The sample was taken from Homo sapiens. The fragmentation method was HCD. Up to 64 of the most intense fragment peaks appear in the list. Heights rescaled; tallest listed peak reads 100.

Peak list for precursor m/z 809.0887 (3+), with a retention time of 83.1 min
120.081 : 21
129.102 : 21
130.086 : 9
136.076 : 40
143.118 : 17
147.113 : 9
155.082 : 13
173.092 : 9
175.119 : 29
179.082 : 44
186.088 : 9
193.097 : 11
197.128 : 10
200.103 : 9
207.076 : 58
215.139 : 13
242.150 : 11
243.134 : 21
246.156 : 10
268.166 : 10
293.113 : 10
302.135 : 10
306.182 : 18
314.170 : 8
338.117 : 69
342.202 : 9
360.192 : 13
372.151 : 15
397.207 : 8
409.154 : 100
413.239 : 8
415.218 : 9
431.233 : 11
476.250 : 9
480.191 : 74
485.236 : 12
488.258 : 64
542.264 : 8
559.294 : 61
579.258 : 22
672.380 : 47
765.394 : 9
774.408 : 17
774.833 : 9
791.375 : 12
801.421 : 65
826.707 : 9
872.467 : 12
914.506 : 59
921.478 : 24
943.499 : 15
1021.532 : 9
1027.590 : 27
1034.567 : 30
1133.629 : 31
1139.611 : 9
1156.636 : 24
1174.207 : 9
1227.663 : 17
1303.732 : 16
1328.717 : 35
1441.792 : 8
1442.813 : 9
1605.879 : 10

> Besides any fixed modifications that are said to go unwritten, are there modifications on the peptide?
Yes, namely carbamylation on the N-terminus.

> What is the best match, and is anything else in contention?
(carb)-YMAAVLEYLTAEILELAGNAAR
Certainty: 0.99

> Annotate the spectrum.
409.154 = b3; 480.191 = b4; 338.117 = b2; 801.421 = y8; 488.258 = y5; 559.294 = y6; 914.506 = y9; 207.076 = b1; 672.380 = y7; 179.082 = a1; 136.076 = Y immonium; 1328.717 = y13; 175.119 = y1; 1027.590 = y10; 1156.636 = y11; 579.258 = b5; 243.134 = int LE; 1227.663 = y12; 155.082 = int TA-H2O; 215.139 = int LT; 431.233 = y4; 242.150 = int AAV; 302.135 = int TAE; 197.128 = int LT-H2O; 293.113 = int EY; 246.156 = y2; 342.202 = int VLE; 186.088 = int NA; 173.092 = int TA; 415.218 = int LTAE; 1139.611 = y11-NH3; 314.170 = int AEI; 1441.792 = y14; 413.239 = int AVLE; 542.264 = y6-NH3

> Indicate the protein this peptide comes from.
Histone H2A type 2-A (H2AC18, Q6FI13), residues 51 to 72 (not unique: other genes encoding it, 2).